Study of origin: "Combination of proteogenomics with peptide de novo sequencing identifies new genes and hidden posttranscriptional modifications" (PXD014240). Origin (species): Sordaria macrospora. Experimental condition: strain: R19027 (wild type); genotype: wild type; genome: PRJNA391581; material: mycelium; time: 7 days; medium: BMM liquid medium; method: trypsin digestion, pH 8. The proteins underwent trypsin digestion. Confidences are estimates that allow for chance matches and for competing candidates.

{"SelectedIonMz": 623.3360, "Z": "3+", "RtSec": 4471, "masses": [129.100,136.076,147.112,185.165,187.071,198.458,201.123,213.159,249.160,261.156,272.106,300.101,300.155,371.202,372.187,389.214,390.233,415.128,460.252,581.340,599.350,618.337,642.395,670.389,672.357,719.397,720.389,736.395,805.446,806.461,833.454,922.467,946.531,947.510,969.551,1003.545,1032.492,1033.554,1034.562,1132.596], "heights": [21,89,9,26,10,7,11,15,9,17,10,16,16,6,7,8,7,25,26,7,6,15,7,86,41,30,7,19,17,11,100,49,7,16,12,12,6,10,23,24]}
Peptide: RDLITAYLGEIYAQNK
Estimated probability: 0.99
Elemental formula: C84H134N22O26
Precursor mass error: +1.2 ppm
Cleavages seen: 10 of 15
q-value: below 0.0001
Protein match: Vacuolar protein sorting-associated protein (SMACR_09548, A0A8S8ZY54)
Organism: Sordaria macrospora
Observed mass: 1866.986 Da
Assigned peaks:
| m/z | ion |
|---|---|
| 136.076 | imm. Y |
| 147.112 | y1 |
| 187.071 | internal-GE |
| 261.156 | y2 |
| 300.155 | internal-LGE |
| 371.202 | y3-H2O |
| 372.187 | y3-NH3 |
| 389.214 | y3 |
| 460.252 | y4 |
| 581.340 | b5-H2O |
| 599.350 | b5 |
| 642.395 | a6 |
| 670.389 | b6 |
| 736.395 | y6 |
| 833.454 | b7 |
| 922.467 | y8 |
| 946.531 | b8 |
| 1003.545 | b9 |
| 1132.596 | b10 |